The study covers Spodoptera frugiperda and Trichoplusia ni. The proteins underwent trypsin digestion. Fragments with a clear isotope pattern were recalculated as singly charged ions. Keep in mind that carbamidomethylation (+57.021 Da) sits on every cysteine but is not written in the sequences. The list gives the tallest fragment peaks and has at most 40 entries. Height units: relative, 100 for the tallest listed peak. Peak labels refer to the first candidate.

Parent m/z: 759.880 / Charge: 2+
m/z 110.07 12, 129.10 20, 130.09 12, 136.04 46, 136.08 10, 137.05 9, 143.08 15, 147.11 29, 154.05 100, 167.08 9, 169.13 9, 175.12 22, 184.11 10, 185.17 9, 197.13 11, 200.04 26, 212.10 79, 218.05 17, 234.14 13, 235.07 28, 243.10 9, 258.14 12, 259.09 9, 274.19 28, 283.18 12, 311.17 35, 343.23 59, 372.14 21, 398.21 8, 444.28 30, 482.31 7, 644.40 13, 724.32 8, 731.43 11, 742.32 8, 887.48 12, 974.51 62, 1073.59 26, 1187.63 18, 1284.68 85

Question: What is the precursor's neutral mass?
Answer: 1517.745 Da, obtained as 2 × (m/z − 1.00728).

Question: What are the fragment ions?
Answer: 129.10 (y1-H2O) | 130.09 (y1-NH3) | 147.11 (y1) | 235.07 (b2) | 311.17 (int. PNV) | 343.23 (y3) | 398.21 (int. PNVS) | 444.28 (y4) | 644.40 (y6) | 887.48 (y8) | 974.51 (y9) | 1073.59 (y10) | 1187.63 (y11) | 1284.68 (y12)

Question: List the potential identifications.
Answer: SM(+15.99)PNVSNETVTPVK 0.99